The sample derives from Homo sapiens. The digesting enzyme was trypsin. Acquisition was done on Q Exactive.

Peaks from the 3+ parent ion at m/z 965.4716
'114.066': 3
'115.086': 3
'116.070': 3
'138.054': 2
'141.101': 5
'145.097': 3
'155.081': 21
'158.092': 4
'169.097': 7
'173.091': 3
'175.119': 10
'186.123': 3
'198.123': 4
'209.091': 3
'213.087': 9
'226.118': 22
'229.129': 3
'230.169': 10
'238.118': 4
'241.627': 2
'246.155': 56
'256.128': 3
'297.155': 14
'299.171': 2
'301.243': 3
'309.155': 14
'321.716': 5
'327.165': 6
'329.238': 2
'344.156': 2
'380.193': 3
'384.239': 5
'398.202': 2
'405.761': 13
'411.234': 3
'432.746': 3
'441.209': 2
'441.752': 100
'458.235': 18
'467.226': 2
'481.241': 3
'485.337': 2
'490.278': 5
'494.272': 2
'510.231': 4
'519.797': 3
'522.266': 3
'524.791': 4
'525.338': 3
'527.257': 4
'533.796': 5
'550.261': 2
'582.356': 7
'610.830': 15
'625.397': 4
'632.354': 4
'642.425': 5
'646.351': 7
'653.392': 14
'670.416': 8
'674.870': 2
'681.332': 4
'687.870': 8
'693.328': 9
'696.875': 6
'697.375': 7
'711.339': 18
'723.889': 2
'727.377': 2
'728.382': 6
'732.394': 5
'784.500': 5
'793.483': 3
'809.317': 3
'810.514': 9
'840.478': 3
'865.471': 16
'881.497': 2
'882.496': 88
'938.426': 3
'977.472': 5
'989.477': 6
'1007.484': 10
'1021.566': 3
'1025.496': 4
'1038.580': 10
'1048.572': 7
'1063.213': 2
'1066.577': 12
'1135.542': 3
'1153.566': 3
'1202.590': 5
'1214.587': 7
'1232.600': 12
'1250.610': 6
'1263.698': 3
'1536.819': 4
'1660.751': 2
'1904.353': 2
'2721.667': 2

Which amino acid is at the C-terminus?
R, that is, arginine.

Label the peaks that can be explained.
175.12 y1 +R
246.16 y2 +A
458.24 y4 +PD
809.32 y7 +PSS(+79.97)
329.24 b1 +(+229.16)-V
485.34 b2 +R
670.42 b5 +GGA
384.24 b6 2+ +P
882.50 b7 +D
441.75 b7 2+
490.28 b8 2+ +P
1066.58 b9 +S
533.80 b9 2+
610.83 b11 2+ +PG
646.35 b12 2+ +A
696.88 b13 2+ +T
732.39 b14 2+ +A
158.09 y1-NH3
229.13 y2-NH3
344.16 y3-NH3
441.21 y4-NH3
527.26 y5-H3PO4
711.34 y7-H3PO4
1007.48 y10-H3PO4
1135.54 y12-H3PO4
1232.60 y13-H3PO4
525.34 b3-NH3
582.36 b4-NH3
653.39 b5-NH3
865.47 b7-NH3
432.75 b7-H2O 2+
1048.57 b9-H2O
524.79 b9-H2O 2+
687.87 b13-H2O 2+
301.24 a1
642.43 a5
1038.58 a9
141.10 AP-CO internal
145.10 AT-CO internal
155.08 PG internal
169.10 AP internal
173.09 AT internal
198.12 QP-CO internal
213.09 PD internal
226.12 QP internal
238.12 TPG-H2O internal
256.13 TPG internal
297.16 PAQ internal
327.17 PGAT internal
398.20 PGATA internal
481.24 PAQPS internal
522.27 PGAPAQ internal
230.17 whole tag
697.38 b13 2+ isotope

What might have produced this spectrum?
(+229.16)-VRGGAPDPSPGATATPGAPAQPSS(+79.97)PDAR
Confidence: fairly confident, 90%
Next best: (+229.16)-VRGGAPDPSPGATATPGAPAQPS(+79.97)SPDAR [doubtful, 5%]
The fragments leave the site open.

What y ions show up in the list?
y1, y2, y4 and y7.